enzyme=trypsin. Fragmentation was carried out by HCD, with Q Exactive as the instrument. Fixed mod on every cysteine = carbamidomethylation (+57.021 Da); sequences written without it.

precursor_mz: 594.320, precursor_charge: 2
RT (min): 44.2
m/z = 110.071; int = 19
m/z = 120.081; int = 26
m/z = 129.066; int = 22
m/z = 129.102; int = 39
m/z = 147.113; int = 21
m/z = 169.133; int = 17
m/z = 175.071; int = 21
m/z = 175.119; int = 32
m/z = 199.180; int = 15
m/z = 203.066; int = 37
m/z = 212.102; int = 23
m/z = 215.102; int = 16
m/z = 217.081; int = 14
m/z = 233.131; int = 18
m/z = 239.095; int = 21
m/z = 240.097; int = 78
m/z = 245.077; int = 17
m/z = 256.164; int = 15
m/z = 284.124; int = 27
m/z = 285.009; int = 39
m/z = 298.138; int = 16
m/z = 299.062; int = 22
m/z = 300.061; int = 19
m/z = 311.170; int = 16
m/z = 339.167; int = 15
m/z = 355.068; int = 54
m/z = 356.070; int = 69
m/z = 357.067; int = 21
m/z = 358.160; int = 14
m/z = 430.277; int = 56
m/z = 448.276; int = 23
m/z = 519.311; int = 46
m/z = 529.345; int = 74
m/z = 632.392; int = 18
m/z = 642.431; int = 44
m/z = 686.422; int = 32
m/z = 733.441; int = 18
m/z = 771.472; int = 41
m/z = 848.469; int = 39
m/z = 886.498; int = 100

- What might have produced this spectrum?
  DSVDEIVGVVR
ID confidence: 99%

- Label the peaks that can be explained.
  175.071 = a2, 175.119 = y1, 203.066 = b2, 256.164 = int VGV, 284.124 = b3-H2O, 358.160 = int DEI, 430.277 = y4, 529.345 = y5, 642.431 = y6, 771.472 = y7, 886.498 = y8

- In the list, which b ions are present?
  b2.

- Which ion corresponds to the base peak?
  Peak at m/z 886.498, assigned y8: the last 8 residues (DEIVGVVR), charge 1+.